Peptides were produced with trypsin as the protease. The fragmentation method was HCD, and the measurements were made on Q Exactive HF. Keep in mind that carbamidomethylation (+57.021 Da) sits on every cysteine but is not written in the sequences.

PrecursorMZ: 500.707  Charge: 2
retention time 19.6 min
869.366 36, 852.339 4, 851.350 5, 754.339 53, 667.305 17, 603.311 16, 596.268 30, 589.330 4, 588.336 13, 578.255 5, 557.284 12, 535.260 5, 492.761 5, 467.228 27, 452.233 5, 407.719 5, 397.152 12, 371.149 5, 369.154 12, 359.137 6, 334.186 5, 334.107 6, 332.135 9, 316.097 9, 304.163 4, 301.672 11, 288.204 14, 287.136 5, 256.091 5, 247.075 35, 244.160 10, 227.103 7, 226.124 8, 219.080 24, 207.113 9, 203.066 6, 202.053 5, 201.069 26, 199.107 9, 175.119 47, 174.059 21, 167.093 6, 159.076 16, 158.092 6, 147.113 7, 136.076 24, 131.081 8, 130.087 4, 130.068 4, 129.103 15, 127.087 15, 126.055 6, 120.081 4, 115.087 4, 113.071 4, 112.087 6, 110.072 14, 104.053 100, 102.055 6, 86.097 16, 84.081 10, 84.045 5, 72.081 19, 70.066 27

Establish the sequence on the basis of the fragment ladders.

The 2+ precursor ion, m/z 500.707, has neutral mass 999.399 Da.

y ions: C-terminus first, starting mass water plus a proton (19.018):
y1 175.119: +156.101 = R
y2 304.163: +129.044 = E
y3 467.228: +163.065 = Y
y4 596.268: +129.040 = E
y5 667.305: +71.037 = A
y6 754.339: +87.034 = S
y7 869.366: +115.027 = D
Delta mass, final y ion to intact peptide (MH+): 131.04 = M

Stepping through the b ions from the N-terminus, beginning from a proton (1.007):
b2 247.075: +246.068 = possibly D + M (order not shown)
b3 334.107: +87.032 = S

The peptide in the match is MDSAEYER, at 999.397 Da by calculation.

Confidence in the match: 99%
What each peak is:
84.05	immonium E-H2O
102.06	immonium E
104.05	immonium M
112.09	immonium R-NH3
131.08	int SA-CO
136.08	immonium Y
158.09	y1-NH3
159.08	int SA
175.12	y1
203.07	int DS
219.08	a2
247.08	b2
287.14	y2-NH3
304.16	y2
316.10	b3-H2O
334.11	b3
467.23	y3
578.26	y4-H2O
596.27	y4
667.31	y5
754.34	y6
851.35	y7-H2O
852.34	y7-NH3
869.37	y7